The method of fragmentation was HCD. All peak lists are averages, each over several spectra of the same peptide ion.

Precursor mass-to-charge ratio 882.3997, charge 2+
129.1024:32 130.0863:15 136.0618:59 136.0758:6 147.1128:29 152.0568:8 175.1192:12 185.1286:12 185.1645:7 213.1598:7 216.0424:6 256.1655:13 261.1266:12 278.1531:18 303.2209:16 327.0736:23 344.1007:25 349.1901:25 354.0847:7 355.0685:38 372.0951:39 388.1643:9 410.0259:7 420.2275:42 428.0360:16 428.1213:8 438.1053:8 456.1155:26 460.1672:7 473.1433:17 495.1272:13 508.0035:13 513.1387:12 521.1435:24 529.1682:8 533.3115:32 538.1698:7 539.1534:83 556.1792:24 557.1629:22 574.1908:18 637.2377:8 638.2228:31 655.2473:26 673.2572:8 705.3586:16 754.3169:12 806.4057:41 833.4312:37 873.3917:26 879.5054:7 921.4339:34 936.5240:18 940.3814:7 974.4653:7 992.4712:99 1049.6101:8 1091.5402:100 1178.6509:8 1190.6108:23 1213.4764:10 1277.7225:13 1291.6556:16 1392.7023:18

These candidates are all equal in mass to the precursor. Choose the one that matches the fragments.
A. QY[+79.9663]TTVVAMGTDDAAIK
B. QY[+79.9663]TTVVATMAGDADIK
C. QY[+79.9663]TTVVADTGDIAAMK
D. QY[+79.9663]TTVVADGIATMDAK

QY[+79.9663]TTVVADTGDIAAMK, labeled C.

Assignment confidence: 0.99
Peak annotations:
y1 +K 147.11
y2 +M 278.15
y3 +A 349.19
y4 +A 420.23
y5 +I 533.31
y7 +GD 705.36
y8 +T 806.41
y9 +D 921.43
y10 +A 992.47
y11 +V 1091.54
y12 +V 1190.61
y13 +T 1291.66
y14 +T 1392.70
b2 +QY[+79.9663] 372.10
b3 +T 473.14
b4 +T 574.19
b5 +V 673.26
y1-H2O 129.10
y1-NH3 130.09
y2-NH3 261.13
y10-H2O 974.47
b2-H2O 354.08
b2-NH3 355.07
b3-NH3 456.12
b4-H2O 556.18
b4-NH3 557.16
b5-H2O 655.25
b6-H2O 754.32
b8-H2O 940.38
b11-H2O 1213.48
a2 344.10
precursor-H2O 2+ 873.39
internal-IA 185.13
internal-IAA 256.17
Imm-Y 136.08
Imm-Y(ph) 216.04